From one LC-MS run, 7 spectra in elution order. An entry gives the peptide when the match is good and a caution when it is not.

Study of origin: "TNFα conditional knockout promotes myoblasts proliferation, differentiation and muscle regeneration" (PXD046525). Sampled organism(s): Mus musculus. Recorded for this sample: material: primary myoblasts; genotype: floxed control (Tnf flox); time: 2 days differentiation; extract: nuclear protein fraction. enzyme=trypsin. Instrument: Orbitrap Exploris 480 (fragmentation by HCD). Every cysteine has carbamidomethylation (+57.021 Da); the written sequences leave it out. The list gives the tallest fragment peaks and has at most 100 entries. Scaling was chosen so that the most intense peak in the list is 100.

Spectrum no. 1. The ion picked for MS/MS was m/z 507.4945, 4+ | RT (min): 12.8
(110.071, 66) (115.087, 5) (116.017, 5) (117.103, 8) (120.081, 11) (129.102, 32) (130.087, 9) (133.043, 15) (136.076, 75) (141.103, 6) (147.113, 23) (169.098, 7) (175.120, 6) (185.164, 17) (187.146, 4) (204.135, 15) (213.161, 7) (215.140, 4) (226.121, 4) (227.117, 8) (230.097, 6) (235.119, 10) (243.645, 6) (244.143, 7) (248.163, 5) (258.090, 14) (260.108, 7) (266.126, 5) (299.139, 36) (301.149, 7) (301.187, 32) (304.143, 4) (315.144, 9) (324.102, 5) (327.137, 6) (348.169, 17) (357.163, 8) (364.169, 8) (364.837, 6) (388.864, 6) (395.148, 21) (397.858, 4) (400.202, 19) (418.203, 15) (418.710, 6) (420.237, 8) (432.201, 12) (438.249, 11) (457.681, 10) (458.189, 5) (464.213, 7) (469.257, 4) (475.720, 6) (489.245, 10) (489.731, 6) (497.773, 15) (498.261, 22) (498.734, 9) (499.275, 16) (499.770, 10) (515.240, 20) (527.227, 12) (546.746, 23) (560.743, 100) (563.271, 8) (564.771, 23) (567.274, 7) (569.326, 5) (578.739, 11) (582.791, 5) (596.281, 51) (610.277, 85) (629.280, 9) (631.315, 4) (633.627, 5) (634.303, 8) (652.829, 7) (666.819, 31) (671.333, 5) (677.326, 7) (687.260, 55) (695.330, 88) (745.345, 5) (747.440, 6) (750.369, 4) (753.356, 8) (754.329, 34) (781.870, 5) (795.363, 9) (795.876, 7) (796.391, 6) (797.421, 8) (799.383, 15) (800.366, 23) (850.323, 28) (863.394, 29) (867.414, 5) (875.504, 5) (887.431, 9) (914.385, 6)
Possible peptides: {"SRPAGCPHPCVLPCHPGK": "99%"}
Mods: only the fixed ones | Calculated mass: 2025.9448 Da | Protein match: Nuclear transcription factor, X-box binding-like 1 (Nfxl1, E9Q8I7) | Precursor neutral mass: 2025.949 Da | Residues whose order the peaks leave open: S1-R2, P3-G5, P7-H8, P9-C10, P13-C14
Annotation:
147.113,y1
204.135,y2
301.187,y3
438.249,y4
695.330,y6
348.169,y6(2+)
582.791,y10(2+)
388.864,y10(3+)
244.143,b2
469.257,b5
629.280,b6
315.144,b6(2+)
863.394,b8
432.201,b8(2+)
560.743,b10(2+)
610.277,b11(2+)
666.819,b12(2+)
795.363,b14(2+)
129.102,y1-H2O
130.087,y1-NH3
420.237,y4-H2O
227.117,b2-NH3
226.121,internal PAG
395.148,internal CPH
110.071,immonium H
133.043,immonium C(cam)

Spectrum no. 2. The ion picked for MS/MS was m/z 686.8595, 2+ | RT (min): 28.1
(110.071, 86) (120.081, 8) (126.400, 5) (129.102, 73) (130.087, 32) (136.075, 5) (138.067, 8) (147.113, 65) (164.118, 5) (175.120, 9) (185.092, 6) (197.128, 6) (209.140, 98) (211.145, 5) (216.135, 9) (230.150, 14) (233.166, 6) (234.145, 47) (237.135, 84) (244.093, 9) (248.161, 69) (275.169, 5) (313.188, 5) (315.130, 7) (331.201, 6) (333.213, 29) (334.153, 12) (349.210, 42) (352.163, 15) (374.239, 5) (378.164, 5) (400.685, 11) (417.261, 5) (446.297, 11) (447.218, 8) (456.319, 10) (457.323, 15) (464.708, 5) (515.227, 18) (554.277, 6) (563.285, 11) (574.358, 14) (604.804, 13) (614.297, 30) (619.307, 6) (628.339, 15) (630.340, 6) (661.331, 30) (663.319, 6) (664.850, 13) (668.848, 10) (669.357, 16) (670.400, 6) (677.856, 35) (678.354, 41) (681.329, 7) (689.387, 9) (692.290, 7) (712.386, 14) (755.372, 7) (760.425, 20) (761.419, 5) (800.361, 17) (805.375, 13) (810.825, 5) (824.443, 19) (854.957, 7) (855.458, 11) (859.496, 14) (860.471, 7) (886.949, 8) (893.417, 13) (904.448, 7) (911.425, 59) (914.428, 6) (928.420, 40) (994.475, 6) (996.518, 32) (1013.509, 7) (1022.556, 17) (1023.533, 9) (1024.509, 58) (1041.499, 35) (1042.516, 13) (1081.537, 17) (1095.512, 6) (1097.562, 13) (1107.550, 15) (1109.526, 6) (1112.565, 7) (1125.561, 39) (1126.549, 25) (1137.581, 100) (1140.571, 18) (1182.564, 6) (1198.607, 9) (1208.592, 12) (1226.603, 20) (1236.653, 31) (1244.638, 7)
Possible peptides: {"IFREDYSITTK": "99%"}
Mods: none | Calculated mass: 1371.7034 Da | Protein match: Probable ATP-dependent RNA helicase DDX23 (Ddx23, D3Z0M9) | Precursor neutral mass: 1371.704 Da | Residues whose order the peaks leave open: I1-F2, E4-D5
Annotation:
147.113,y1
248.161,y2
349.210,y3
275.169,y5(2+)
712.386,y6
1112.565,y9
417.261,b3
661.331,b5
911.425,b7
1024.509,b8
1125.561,b9
563.285,b9(2+)
1226.603,b10
129.102,y1-H2O
130.087,y1-NH3
230.150,y2-H2O
331.201,y3-H2O
893.417,b7-H2O
447.218,b7-H2O(2+)
1107.550,b9-H2O
554.277,b9-H2O(2+)
1208.592,b10-H2O
604.804,b10-H2O(2+)
233.166,a2
996.518,a8
1097.562,a9
1198.607,a10
677.856,prec-H2O(2+)
678.354,prec-NH3(2+)
120.081,immonium F
136.075,immonium Y

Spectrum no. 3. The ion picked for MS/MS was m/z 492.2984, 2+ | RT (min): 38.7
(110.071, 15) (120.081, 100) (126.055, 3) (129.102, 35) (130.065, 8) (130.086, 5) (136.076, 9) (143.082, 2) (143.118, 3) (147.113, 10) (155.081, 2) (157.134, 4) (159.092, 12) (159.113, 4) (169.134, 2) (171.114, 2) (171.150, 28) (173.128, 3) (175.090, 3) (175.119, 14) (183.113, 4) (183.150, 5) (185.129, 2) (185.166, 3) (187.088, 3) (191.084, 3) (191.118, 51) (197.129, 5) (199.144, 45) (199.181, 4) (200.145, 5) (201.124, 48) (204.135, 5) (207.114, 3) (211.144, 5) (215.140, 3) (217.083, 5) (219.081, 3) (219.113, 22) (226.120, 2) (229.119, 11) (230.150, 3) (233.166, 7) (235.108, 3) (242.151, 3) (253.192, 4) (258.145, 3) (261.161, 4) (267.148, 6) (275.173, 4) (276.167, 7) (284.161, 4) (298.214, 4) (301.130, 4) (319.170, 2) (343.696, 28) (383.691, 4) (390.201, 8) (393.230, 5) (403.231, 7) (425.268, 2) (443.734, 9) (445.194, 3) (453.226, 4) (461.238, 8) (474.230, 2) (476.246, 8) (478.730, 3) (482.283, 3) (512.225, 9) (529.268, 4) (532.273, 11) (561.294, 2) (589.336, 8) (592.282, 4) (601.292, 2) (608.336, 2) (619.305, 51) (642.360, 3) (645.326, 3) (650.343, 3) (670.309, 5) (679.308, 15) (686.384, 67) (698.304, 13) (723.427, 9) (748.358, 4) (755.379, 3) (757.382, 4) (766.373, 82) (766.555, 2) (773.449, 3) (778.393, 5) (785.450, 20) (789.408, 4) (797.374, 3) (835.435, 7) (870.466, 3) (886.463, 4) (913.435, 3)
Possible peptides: {"VVVPLAETR": "99%"}
Mods: none | Calculated mass: 982.5811 Da | Protein match: Immunoglobulin-like and fibronectin type III domain-containing protein 1 (Igfn1, Q3KNY0) | Precursor neutral mass: 982.582 Da | Residues whose order the peaks leave open: A6-E7
Annotation:
175.119,y1
276.167,y2
476.246,y4
589.336,y5
686.384,y6
343.696,y6(2+)
785.450,y7
393.230,y7(2+)
199.144,b2
298.214,b3
171.150,a2
Further peaks fit a co-eluting peptide: AFFSEVER [z=2] - b2 219.113, y3 403.231, y4 532.273, y5 619.305, y6 766.373

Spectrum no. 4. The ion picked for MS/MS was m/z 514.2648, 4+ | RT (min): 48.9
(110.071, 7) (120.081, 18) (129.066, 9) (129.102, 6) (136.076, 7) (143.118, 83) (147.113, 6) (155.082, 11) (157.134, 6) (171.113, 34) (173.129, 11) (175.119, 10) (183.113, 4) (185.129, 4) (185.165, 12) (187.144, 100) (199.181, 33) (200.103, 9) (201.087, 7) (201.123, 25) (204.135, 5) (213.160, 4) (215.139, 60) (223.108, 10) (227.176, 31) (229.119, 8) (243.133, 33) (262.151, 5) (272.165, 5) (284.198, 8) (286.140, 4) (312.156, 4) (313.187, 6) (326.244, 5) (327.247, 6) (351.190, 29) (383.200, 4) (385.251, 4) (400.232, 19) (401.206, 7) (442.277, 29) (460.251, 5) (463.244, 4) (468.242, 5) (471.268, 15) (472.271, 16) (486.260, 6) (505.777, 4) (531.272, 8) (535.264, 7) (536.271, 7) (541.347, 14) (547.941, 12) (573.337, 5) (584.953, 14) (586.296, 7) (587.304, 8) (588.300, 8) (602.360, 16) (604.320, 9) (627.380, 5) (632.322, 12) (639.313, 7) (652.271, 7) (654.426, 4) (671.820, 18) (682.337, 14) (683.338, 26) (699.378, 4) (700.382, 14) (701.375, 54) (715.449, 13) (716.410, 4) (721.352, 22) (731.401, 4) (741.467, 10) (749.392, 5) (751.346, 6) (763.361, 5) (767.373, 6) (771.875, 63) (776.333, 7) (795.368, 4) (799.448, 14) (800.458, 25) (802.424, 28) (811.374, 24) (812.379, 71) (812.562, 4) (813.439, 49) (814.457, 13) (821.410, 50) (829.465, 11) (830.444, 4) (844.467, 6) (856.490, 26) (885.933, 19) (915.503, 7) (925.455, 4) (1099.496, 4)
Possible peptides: {"AVLEVTVSRPGGHVCWMR": "99%"}
Mods: only the fixed ones | Calculated mass: 2053.0350 Da | Precursor neutral mass: 2053.030 Da | Residues whose order the peaks leave open: A1-V2, S8-R9, P10-H13, C15-M17
Annotation:
175.119,y1
652.271,y4
751.346,y5
1099.496,y9
671.820,y11(2+)
721.352,y12(2+)
771.875,y13(2+)
821.410,y14(2+)
547.941,y14(3+)
885.933,y15(2+)
171.113,b2
284.198,b3
763.361,y13-NH3(2+)
143.118,a2
110.071,immonium H
Further peaks fit a co-eluting peptide: AVDSLVPIGR [z=2] - b3 286.140, y4 442.277, b5 486.260, y5 541.347, y7 741.467, y8 856.490

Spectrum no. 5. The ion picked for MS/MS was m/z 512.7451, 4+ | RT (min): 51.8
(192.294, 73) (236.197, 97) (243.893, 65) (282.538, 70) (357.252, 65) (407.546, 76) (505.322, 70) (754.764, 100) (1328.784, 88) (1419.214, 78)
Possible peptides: {"TPTMQECEMLGNEIGLPK": "60%", "none of these": "40%"}
Precursor neutral mass: 2046.951 Da
Annotation:
357.252,y3

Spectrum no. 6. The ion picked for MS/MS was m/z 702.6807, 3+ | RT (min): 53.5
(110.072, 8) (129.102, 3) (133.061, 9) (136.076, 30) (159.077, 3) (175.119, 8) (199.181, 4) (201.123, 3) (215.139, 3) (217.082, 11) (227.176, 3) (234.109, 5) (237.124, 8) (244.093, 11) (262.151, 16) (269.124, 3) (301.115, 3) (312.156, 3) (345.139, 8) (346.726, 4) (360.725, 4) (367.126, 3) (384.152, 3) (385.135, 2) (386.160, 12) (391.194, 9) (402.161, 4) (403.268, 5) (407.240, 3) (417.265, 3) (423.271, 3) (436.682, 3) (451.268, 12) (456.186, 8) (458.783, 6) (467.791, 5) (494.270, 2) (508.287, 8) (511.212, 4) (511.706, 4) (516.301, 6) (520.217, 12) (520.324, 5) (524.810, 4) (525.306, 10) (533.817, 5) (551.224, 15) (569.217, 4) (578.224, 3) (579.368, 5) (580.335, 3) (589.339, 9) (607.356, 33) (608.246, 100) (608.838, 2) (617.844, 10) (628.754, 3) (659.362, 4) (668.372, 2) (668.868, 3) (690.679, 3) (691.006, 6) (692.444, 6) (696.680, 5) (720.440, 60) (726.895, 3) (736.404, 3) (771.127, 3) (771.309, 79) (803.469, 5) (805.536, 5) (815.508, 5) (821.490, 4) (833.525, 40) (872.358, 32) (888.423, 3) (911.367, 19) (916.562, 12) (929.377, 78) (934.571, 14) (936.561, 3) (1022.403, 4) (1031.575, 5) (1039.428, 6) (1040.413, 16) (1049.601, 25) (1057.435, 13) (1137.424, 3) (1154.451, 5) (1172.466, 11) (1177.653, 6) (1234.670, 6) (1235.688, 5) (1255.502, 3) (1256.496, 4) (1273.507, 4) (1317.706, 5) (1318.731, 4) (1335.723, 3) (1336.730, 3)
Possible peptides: {"LSIHGVLLTDQGTYGCESR": "99%"}
Mods: only the fixed ones | Calculated mass: 2105.0212 Da | Protein match: Obscurin-like protein 1 (Obsl1, D3YYU8) | Precursor neutral mass: 2105.020 Da | Residues whose order the peaks leave open: L1-S2, I3-H4
Annotation:
175.119,y1
262.151,y2
391.194,y3
551.224,y4
608.246,y5
771.309,y6
386.160,y6(2+)
872.358,y7
436.682,y7(2+)
929.377,y8
1057.435,y9
1172.466,y10
1273.507,y11
201.123,b2
451.268,b4
508.287,b5
607.356,b6
720.440,b7
360.725,b7(2+)
833.525,b8
417.265,b8(2+)
934.571,b9
467.791,b9(2+)
1049.601,b10
525.306,b10(2+)
1177.653,b11
589.339,b11(2+)
1234.670,b12
617.844,b12(2+)
1335.723,b13
668.372,b13(2+)
911.367,y8-H2O
456.186,y8-H2O(2+)
1039.428,y9-H2O
1040.413,y9-NH3
520.217,y9-H2O(2+)
1154.451,y10-H2O
578.224,y10-NH3(2+)
1255.502,y11-H2O
1256.496,y11-NH3
628.754,y11-NH3(2+)
815.508,b8-H2O
916.562,b9-H2O
458.783,b9-H2O(2+)
516.301,b10-H2O(2+)
608.838,b12-H2O(2+)
1317.706,b13-H2O
659.362,b13-H2O(2+)
423.271,a4
692.444,a7
696.680,prec-H2O(3+)
159.077,internal GT
199.181,internal LL-CO
215.139,internal LT
217.082,internal TD
227.176,internal LL
244.093,internal DQ
301.115,internal DQG
345.139,internal TDQ
402.161,internal TDQG
407.240,internal IHGV
110.072,immonium H
136.076,immonium Y
668.868,b13(2+) iso1
1336.730,b13 iso1

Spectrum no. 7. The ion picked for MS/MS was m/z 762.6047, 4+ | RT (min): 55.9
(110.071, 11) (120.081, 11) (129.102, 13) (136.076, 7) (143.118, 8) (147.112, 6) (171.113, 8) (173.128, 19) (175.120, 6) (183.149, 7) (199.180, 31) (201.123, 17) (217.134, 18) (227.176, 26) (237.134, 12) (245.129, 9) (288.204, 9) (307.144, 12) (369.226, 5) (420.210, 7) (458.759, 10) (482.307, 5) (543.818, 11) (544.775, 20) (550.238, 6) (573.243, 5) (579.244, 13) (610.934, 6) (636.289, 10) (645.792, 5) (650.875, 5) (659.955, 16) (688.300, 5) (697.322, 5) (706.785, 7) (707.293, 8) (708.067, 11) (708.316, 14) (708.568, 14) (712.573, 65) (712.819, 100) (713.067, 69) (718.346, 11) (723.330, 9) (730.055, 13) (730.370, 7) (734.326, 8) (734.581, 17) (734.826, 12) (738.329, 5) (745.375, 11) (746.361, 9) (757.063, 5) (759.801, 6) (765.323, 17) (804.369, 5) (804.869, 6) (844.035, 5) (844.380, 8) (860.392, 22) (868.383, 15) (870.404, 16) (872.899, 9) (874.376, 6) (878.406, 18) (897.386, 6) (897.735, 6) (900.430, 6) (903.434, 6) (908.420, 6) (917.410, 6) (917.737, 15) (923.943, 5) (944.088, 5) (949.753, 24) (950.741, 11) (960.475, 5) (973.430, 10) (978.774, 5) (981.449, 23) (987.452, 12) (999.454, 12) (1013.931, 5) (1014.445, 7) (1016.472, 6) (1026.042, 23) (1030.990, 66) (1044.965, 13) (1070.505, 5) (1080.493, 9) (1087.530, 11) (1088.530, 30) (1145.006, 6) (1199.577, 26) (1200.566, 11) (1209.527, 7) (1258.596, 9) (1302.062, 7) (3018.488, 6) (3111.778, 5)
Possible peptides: {"ISPFGQEEAGSEAHGDVHSLEFSSLECK": "90%"}
Mods: only the fixed ones | Calculated mass: 3046.3614 Da | Protein match: AT-rich interactive domain-containing protein 4A (Arid4a, F8VPQ2) | Precursor neutral mass: 3046.390 Da | Residues whose order the peaks leave open: G5-Q6, S11-E12, G15-D16, V17-H18, S19-L20, S23-E26
Annotation:
147.112,y1
307.144,y2
723.330,y6
870.404,y7
999.454,y8
1199.577,y10
718.346,y12(2+)
804.369,y14(2+)
872.899,y15(2+)
908.420,y16(2+)
1044.965,y19(2+)
1080.493,y20(2+)
1145.006,y21(2+)
1209.527,y22(2+)
1302.062,y24(2+)
868.383,y24(3+)
917.410,y25(3+)
688.300,y25(4+)
949.753,y26(3+)
978.774,y27(3+)
734.326,y27(4+)
201.123,b2
1016.472,b10
129.102,y1-H2O
173.128,a2
110.071,immonium H
120.081,immonium F
734.581,y27(4+) iso1
734.826,y27(4+) iso2
804.869,y14(2+) iso1
917.737,y25(3+) iso1